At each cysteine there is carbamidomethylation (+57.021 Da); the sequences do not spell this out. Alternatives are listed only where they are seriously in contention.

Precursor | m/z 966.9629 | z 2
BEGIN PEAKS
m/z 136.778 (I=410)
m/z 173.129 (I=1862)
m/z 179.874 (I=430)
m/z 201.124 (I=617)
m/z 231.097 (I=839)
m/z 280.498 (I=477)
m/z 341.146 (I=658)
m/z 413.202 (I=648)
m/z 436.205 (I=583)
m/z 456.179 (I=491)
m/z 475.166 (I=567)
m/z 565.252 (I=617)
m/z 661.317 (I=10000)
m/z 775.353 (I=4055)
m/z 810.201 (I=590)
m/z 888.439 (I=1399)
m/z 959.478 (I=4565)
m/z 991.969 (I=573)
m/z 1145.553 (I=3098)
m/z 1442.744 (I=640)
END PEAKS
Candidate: SLTEEDLWALNPQDSSK
Conf.: 90%
Close rivals: none found
Modifications: none | Precursor error: -0.0 ppm | Bonds covered: 7 of 16 | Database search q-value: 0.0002 | From protein: ABC-type glutathione-S-conjugate transporter (LOC113497341, A0A7E5VWF1)
Fragment annotation:
BEGIN PEAKS
m/z 136.778 (I=410) unknown
m/z 173.129 (I=1862) a2
m/z 179.874 (I=430) unknown
m/z 201.124 (I=617) b2
m/z 231.097 (I=839) TE internal
m/z 280.498 (I=477) unknown
m/z 341.146 (I=658) PQD internal
m/z 413.202 (I=648) b4-H2O
m/z 436.205 (I=583) y4
m/z 456.179 (I=491) unknown
m/z 475.166 (I=567) TEED internal
m/z 565.252 (I=617) unknown
m/z 661.317 (I=10000) y6
m/z 775.353 (I=4055) y7
m/z 810.201 (I=590) unknown
m/z 888.439 (I=1399) y8
m/z 959.478 (I=4565) y9
m/z 991.969 (I=573) unknown
m/z 1145.553 (I=3098) y10
m/z 1442.744 (I=640) unknown
END PEAKS

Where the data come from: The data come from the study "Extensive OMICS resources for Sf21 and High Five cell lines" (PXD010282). Organisms in this study: Spodoptera frugiperda and Trichoplusia ni. Conditions of this sample: strain: High Five; material: cells; extract: tryptic peptides, high pH reversed-phase prefractionated; method: MaxQuant Andromeda peak list, HCD FTMS. enzyme=trypsin. Where isotope peaks gave a fragment's charge, it was converted to its singly charged m/z.